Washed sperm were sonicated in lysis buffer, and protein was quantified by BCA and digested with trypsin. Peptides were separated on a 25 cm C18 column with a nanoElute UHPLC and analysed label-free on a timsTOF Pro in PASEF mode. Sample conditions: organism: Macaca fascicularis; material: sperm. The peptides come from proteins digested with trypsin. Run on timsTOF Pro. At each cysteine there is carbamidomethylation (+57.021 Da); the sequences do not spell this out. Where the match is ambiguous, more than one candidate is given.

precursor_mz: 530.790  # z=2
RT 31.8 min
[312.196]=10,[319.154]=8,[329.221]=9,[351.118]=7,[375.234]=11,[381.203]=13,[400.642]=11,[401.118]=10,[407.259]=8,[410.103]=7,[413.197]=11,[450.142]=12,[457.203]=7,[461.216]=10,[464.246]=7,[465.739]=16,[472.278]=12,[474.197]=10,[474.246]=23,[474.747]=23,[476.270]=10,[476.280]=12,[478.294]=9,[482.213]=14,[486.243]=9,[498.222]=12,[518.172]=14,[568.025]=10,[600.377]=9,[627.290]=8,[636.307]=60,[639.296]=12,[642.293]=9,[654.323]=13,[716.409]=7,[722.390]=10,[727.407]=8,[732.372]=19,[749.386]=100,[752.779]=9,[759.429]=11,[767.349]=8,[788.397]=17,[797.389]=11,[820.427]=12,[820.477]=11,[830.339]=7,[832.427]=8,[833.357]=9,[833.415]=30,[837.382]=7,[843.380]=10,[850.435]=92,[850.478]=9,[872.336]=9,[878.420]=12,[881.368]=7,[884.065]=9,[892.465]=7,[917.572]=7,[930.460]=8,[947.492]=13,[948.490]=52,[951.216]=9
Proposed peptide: LPTLCTSLR (prob. 99%)
Mods: only the fixed ones
Calculated mass: 1059.5747 Da
Bond coverage: 6 of 8
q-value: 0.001
Precursor neutral mass: 1059.565 Da
Peak identities: y6 749.386, y7 850.435, y5 636.307, y7-NH3 833.415, y8++ 13C 474.747, y8++ 474.246, y6-NH3 732.372, y8-NH3++ 465.739, y8 947.492, y4 476.280, y3 375.234, b3 312.196, b4-H2O 407.259, y7-H2O 832.427, y8-NH3 930.460